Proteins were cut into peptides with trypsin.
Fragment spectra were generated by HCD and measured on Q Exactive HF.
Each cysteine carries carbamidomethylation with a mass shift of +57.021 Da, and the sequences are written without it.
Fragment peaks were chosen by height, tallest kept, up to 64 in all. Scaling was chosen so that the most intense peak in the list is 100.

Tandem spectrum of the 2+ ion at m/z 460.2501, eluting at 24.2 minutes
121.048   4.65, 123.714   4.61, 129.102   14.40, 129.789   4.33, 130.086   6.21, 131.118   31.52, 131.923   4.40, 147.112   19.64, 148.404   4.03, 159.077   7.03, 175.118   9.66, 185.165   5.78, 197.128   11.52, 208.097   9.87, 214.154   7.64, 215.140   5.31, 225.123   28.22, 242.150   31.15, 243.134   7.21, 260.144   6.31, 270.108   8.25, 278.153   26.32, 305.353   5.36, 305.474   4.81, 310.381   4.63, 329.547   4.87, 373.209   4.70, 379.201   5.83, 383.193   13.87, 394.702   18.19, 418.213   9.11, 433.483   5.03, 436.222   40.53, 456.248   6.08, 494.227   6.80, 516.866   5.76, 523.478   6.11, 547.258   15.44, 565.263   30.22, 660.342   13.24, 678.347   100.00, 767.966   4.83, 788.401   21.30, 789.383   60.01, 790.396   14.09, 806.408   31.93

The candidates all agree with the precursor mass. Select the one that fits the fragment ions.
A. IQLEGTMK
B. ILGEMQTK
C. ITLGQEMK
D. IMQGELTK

IQLEGTMK (A). Count the b and y ions that match: 8 for A, 2 for B, 4 for C and 2 for D.

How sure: very strong, 99%
Ion assignments:
- y6, 678.35
- y7-NH3, 789.38
- y4, 436.22
- y7, 806.41
- b2, 242.15
- y5, 565.26
- b2-NH3, 225.12
- y2, 278.15
- y7-H2O, 788.40
- y1, 147.11
- y7-H2O++, 394.70
- y5-H2O, 547.26
- y1-H2O, 129.10
- y6-H2O, 660.34
- y4-H2O, 418.21
- a2, 214.15
- internal-LE, 243.13
- internal-GT, 159.08
- y2-H2O, 260.14
- y1-NH3, 130.09
- y3, 379.20
- internal-LE-CO, 215.14